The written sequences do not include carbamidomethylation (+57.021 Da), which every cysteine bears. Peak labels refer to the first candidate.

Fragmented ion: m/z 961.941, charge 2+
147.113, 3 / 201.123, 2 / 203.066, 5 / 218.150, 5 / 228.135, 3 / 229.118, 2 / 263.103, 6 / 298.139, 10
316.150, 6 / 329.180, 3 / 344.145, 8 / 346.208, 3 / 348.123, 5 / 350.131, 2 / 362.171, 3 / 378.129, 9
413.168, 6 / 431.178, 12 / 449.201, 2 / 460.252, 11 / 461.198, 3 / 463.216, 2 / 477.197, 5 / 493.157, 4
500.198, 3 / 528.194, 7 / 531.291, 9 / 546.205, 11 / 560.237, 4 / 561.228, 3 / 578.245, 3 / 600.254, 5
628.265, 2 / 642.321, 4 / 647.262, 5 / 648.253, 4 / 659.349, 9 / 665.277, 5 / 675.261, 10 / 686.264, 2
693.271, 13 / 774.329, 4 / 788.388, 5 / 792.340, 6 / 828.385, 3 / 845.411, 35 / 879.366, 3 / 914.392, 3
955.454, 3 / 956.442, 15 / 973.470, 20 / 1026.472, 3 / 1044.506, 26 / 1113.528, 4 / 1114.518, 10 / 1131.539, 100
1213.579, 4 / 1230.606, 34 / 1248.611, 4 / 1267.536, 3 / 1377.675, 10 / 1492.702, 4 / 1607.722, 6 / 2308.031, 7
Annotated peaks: [(1131.539, "y11"), (845.411, "y8"), (1230.606, "y12"), (1044.506, "y10"), (973.470, "y9"), (956.442, "y9-NH3"), (693.271, "b6"), (431.178, "b4"), (460.252, "y4"), (546.205, "b5"), (1114.518, "y11-NH3"), (298.139, "b3-H2O"), (675.261, "b6-H2O"), (1377.675, "y13"), (378.129, "int(DDF)"), (531.291, "y5"), (659.349, "y6"), (344.145, "int(LDD)"), (528.194, "b5-H2O"), (316.150, "b3"), (263.103, "int(DF)"), (792.340, "b7"), (1607.722, "y15"), (413.168, "b4-H2O"), (788.388, "y7"), (665.277, "a6"), (477.197, "int(DDFV)"), (218.150, "y2"), (203.066, "b2"), (642.321, "y6-NH3"), (774.329, "b7-H2O"), (1492.702, "y14"), (1213.579, "y12-NH3"), (1113.528, "y11-H2O"), (879.366, "b8"), (362.171, "int(DFV)"), (955.454, "y9-H2O"), (346.208, "y3"), (329.180, "y3-NH3"), (828.385, "y8-NH3"), (147.113, "y1"), (201.123, "y2-NH3"), (449.201, "int(DFVS)"), (229.118, "int(LD)")]
Proposed sequence: DSLDDFVSAQGEQANQAK - firm, 99%
PTMs: none
Chemical formula: C79H123N23O33
Bond coverage: 16 of 17
Protein match: Transport protein USO1 (SMACR_09359, A0A8S8ZFR5)
Position in protein: 1305-1322
Species: Sordaria macrospora

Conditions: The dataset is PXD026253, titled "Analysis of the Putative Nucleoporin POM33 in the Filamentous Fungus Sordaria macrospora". The specimen is from Sordaria macrospora. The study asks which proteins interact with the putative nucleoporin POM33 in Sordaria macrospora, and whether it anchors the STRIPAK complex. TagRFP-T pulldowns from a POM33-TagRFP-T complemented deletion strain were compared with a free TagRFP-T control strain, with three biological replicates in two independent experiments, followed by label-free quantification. Experimental condition: material: mycelium; medium: biomalt maize medium (BMM), liquid; time: 3 days growth; extract: anti-TagRFP-T pulldown, in-gel tryptic digest. Cleaved with trypsin. Instrument | Q Exactive HF. Note that fragments of known charge are reported as if singly charged.